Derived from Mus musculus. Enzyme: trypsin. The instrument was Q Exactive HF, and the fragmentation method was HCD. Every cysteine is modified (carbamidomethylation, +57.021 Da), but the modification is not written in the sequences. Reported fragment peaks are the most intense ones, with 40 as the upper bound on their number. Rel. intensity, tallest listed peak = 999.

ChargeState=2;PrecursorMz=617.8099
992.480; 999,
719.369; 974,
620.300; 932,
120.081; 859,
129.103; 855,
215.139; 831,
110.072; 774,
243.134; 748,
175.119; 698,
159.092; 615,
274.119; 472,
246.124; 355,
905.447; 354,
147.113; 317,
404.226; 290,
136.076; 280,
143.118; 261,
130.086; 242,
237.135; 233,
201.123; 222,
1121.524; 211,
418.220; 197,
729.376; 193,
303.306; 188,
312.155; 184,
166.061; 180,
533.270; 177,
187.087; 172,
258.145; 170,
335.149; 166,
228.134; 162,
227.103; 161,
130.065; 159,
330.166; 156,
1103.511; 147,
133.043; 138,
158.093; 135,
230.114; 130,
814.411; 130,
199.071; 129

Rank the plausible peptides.
IESWVSETQR, probability 0.99

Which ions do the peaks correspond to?
y1-17 = 158.093; Imm-W = 159.092; y1 = 175.119; a2 = 215.139; internal-TQ = 230.114; b2 = 243.134; internal-SW-28 = 246.124; internal-SW = 274.119; b3-18 = 312.155; b3 = 330.166; y3 = 404.226; y4 = 533.270; y5 = 620.300; y6 = 719.369; y7 = 905.447; y8 = 992.480; y9-18 = 1103.511; y9 = 1121.524

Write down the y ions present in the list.
y1, y3, y4, y5, y6, y7, y8 and y9.

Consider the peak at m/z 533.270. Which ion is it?
Peak m/z 533.270 -> y4: the last 4 residues (ETQR), charge 1+.

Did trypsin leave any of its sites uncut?
Missed cleavages: none.

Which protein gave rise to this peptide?
Selenocysteine insertion sequence-binding protein 2-like (Secisbp2l, Q6A098), residues 1009 to 1018.